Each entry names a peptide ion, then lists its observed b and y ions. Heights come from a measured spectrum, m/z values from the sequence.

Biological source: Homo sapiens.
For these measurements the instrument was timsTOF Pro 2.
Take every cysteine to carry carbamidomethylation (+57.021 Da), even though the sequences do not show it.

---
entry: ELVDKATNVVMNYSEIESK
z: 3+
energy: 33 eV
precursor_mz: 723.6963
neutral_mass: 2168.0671
MZ: [550.75, 969.45, 485.76, 605.31, 342.20, 692.35, 1100.49, 1011.99, 1199.56, 855.41, 970.52, 871.45, 1069.59]
int: [100, 92, 86, 73, 66, 65, 54, 48, 40, 39, 38, 31, 19]
assignment: ["y9²⁺", "y8", "b9²⁺", "y5", "b3", "y6", "y9", "b18²⁺", "y10", "y7", "b9", "b8", "b10"]

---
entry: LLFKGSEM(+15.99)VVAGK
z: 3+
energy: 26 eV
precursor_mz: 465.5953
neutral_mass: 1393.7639
MZ: [511.27, 511.27, 641.35, 584.81, 1021.53, 620.34, 893.44, 1168.60]
int: [100, 68, 68, 62, 62, 47, 40, 18]
assignment: ["y10²⁺", "b9²⁺", "y12²⁺", "y11²⁺", "y10", "y6", "y9", "y11"]

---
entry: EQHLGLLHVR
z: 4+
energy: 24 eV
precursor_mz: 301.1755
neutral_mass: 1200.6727
MZ: [262.67, 274.19, 524.33, 395.17, 411.25, 694.44, 396.22, 637.41, 807.52]
int: [100, 82, 81, 79, 59, 52, 48, 47, 24]
assignment: ["y4²⁺", "y2", "y4", "b3", "y3", "y6", "b7²⁺", "y5", "y7"]

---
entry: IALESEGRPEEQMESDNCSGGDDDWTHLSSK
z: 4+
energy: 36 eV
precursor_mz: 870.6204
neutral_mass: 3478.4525
MZ: [427.26, 800.37, 606.30, 1070.91, 298.21, 839.84, 702.80, 670.33, 897.36, 940.87, 1038.44, 901.40, 1005.39, 541.78, 735.85, 1404.60, 434.26, 321.18, 514.29, 858.45, 672.37, 571.32, 843.89, 856.45, 643.33, 1260.55, 958.42, 1686.76]
int: [100, 87, 87, 80, 79, 73, 69, 68, 65, 59, 59, 59, 58, 57, 57, 55, 48, 45, 45, 44, 43, 36, 29, 29, 24, 24, 8, 6]
assignment: ["b4", "b14²⁺", "b11²⁺", "y19²⁺", "b3", "y15²⁺", "y13²⁺", "b12²⁺", "y16²⁺", "y17²⁺", "b18²⁺", "b16²⁺", "y18²⁺", "b10²⁺", "b13²⁺", "y13", "y4", "y3", "b5", "y7", "y6", "y5", "b15²⁺", "b8", "b6", "y11", "b17²⁺", "b15"]

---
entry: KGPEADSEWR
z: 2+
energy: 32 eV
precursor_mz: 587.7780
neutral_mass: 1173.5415
MZ: [1046.45, 692.30, 361.20, 598.28, 814.36, 763.34, 577.27, 1000.44, 685.32, 989.43, 892.38]
int: [100, 92, 85, 74, 71, 68, 63, 61, 60, 58, 11]
assignment: ["y9", "y5", "y2", "b6", "b8", "y6", "y4", "b9", "b7", "y8", "y7"]

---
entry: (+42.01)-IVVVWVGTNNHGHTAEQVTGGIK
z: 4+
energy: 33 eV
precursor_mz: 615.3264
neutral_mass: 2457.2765
MZ: [910.46, 831.46, 832.41, 860.92, 902.49, 1003.50, 1197.62, 942.97, 781.89, 475.29, 317.22, 574.36, 1053.03, 667.84, 374.24, 1003.54, 1140.60, 599.31, 724.87, 702.41, 1448.72]
int: [100, 64, 63, 56, 43, 41, 41, 39, 36, 33, 31, 26, 26, 24, 24, 24, 23, 22, 21, 20, 14]
assignment: ["y18²⁺", "y8", "y16²⁺", "y17²⁺", "y9", "y19²⁺", "y12", "b17²⁺", "y15²⁺", "y5", "y3", "y6", "y20²⁺", "y13²⁺", "y4", "y10", "y11", "y12²⁺", "y14²⁺", "y7", "y14"]

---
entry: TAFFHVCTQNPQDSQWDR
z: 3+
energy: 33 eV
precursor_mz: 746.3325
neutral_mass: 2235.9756
MZ: [691.32, 1145.50, 516.23, 806.34, 546.75, 432.20, 703.36, 603.77, 1092.49, 1206.54, 1031.45]
int: [100, 96, 81, 79, 72, 70, 59, 53, 43, 28, 23]
assignment: ["y5", "y9", "y8²⁺", "y6", "b9²⁺", "b7²⁺", "b6", "b10²⁺", "b9", "b10", "y8"]

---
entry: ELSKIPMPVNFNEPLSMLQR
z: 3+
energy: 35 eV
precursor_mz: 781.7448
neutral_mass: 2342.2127
MZ: [628.84, 668.40, 544.28, 422.74, 844.47, 1085.06, 685.86, 799.44, 886.94, 458.26, 448.75, 571.34, 1051.05, 1109.60, 674.84, 750.38, 747.42, 855.45, 634.33, 617.82, 772.90, 995.56, 1499.76, 973.51, 303.18, 1087.56, 1348.67, 547.30, 1256.67]
int: [100, 80, 76, 73, 71, 71, 71, 71, 70, 67, 62, 62, 59, 58, 56, 56, 51, 49, 47, 46, 44, 38, 38, 35, 26, 26, 16, 8, 7]
assignment: ["b11²⁺", "b6", "y9²⁺", "y7²⁺", "y7", "b19²⁺", "b12²⁺", "b7", "y15²⁺", "b4", "b8²⁺", "b5", "y18²⁺", "b10", "y11²⁺", "b13²⁺", "y6", "b15²⁺", "y5", "y10²⁺", "y13²⁺", "b9", "b13", "y8", "y2", "y9", "y11", "y4", "b11"]

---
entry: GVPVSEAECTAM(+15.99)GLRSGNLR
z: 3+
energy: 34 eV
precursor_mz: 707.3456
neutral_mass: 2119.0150
MZ: [884.41, 933.94, 546.30, 545.79, 254.15, 916.92, 815.48, 1090.58, 769.37, 702.40]
int: [100, 90, 78, 62, 53, 46, 42, 37, 32, 27]
assignment: ["y16²⁺", "y17²⁺", "y5", "y10²⁺", "b3", "b18²⁺", "y7", "y10", "b8", "y6"]

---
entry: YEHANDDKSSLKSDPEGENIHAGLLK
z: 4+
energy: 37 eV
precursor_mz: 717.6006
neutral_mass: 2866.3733
MZ: [694.83, 795.86, 639.35, 751.48, 696.86, 740.38, 994.57, 730.28, 845.31, 1058.96, 501.34, 1051.59, 1277.68, 430.17, 638.40, 615.25, 1219.61, 1388.64]
int: [100, 92, 86, 80, 79, 77, 70, 63, 60, 58, 46, 44, 42, 41, 40, 35, 7, 7]
assignment: ["b12²⁺", "b14²⁺", "y12²⁺", "y7", "y13²⁺", "y14²⁺", "y9", "b6", "b7", "b19²⁺", "y5", "y10", "y12", "b3", "y6", "b5", "y23²⁺", "b12"]

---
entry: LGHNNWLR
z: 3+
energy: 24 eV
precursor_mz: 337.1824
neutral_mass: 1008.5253
MZ: [702.37, 448.73, 288.20, 474.28, 420.22, 422.21, 588.33, 536.26]
int: [100, 57, 39, 32, 31, 26, 23, 19]
assignment: ["y5", "y7²⁺", "y2", "y3", "y6²⁺", "b4", "y4", "b5"]

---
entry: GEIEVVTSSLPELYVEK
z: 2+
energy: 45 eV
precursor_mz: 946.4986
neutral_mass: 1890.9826
MZ: [528.27, 877.47, 651.37, 728.38, 429.20, 990.55, 627.33, 538.29, 815.41, 780.41, 902.45, 375.22, 1164.61, 300.16, 1077.58, 1015.53, 1364.73, 1265.66, 1463.80]
int: [100, 66, 61, 59, 58, 53, 49, 45, 44, 43, 41, 40, 37, 34, 30, 23, 16, 12, 5]
assignment: ["b5", "y7", "y5", "b7", "b4", "y8", "b6", "y4", "b8", "y6", "b9", "y3", "y10", "b3", "y9", "b10", "y12", "y11", "y13"]

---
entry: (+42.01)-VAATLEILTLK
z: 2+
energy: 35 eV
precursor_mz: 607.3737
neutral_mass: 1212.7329
MZ: [587.41, 474.33, 829.54, 361.24, 954.55, 627.33, 1067.63, 740.42]
int: [100, 88, 88, 82, 78, 77, 63, 52]
assignment: ["y5", "y4", "y7", "y3", "b9", "b6", "b10", "b7"]